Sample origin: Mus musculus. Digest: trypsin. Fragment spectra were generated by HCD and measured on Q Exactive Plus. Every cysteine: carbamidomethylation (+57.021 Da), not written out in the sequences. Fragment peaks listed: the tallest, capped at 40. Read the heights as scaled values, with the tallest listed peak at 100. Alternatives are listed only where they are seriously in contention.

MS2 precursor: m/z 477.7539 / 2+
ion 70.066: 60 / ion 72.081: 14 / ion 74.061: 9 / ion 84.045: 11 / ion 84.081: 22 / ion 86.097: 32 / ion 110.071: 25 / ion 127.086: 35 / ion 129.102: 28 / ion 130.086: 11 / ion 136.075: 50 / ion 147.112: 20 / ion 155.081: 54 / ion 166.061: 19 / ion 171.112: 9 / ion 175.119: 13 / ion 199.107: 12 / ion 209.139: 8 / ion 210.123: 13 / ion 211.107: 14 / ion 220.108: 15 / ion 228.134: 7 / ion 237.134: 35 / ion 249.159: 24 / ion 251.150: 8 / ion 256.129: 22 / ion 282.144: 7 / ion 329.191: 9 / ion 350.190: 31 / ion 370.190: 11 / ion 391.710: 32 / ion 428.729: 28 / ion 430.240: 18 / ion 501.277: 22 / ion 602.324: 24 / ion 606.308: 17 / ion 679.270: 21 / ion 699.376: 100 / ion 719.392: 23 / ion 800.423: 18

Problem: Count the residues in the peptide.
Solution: 10 residues long.

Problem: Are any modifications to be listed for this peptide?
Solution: None to report.

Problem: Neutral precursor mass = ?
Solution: Multiplying (m/z − 1.00728) by 2 gives a neutral mass of 953.493 Da.

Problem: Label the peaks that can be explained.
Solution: y1 +R 175.119, y3 +GP 329.191, y4 +T 430.240, y5 +A 501.277, y6 +T 602.324, y7 +P 699.376, y7^2+ 350.190, y8 +T 800.423, b2 +GP 155.081, b3 +T 256.129, y8-18^2+ 391.710, a2 127.086, a3 228.134, internal PT-28 171.112, internal PT 199.107, imm P 70.066, imm T 74.061

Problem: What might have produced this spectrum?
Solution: GPTPTATGPR 99%

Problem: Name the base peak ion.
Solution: The peak at m/z 699.376 is y7: the last 7 residues (PTATGPR), charge 1+.